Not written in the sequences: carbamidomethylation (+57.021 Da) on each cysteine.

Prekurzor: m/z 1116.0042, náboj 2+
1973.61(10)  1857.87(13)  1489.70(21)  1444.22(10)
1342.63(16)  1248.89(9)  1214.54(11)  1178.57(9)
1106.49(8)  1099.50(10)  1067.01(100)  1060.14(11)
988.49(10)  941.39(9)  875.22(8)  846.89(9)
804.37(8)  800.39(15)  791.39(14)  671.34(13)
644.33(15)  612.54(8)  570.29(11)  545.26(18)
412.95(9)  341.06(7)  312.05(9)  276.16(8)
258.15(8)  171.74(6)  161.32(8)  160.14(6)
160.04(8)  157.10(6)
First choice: SAKEEVFKDMS[Phospho]VETFFEK, 0.99
PTMs: phosphorylation on S11
Measured neutral mass: 2229.994 Da
Order not shown by the fragments: S1-E5, K8-V12, E17-K18
Annotation:
1973.61(10)(unknown)  1857.87(13)(b16-H3PO4)  1489.70(21)(y12-H3PO4)  1444.22(10)(unknown)
1342.63(16)(y11-H3PO4)  1248.89(9)(unknown)  1214.54(11)(y10-H3PO4)  1178.57(9)(unknown)
1106.49(8)(unknown)  1099.50(10)(y9-H3PO4)  1067.01(100)(p-H3PO4^2)  1060.14(11)(unknown)
988.49(10)(unknown)  941.39(9)(unknown)  875.22(8)(unknown)  846.89(9)(unknown)
804.37(8)(unknown)  800.39(15)(y6)  791.39(14)(b7)  671.34(13)(y5)
644.33(15)(b6)  612.54(8)(unknown)  570.29(11)(y4)  545.26(18)(b5)
412.95(9)(unknown)  341.06(7)(unknown)  312.05(9)(unknown)  276.16(8)(y2)
258.15(8)(y2-H2O)  171.74(6)(unknown)  161.32(8)(unknown)  160.14(6)(unknown)
160.04(8)(unknown)  157.10(6)(unknown)

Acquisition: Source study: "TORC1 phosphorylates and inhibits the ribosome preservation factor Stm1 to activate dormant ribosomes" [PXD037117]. Species in the dataset: Saccharomyces cerevisiae and Homo sapiens. Recorded for this sample: extract: phosphopeptides (Fe(III)-IMAC enrichment). Measured on Orbitrap Fusion Lumos.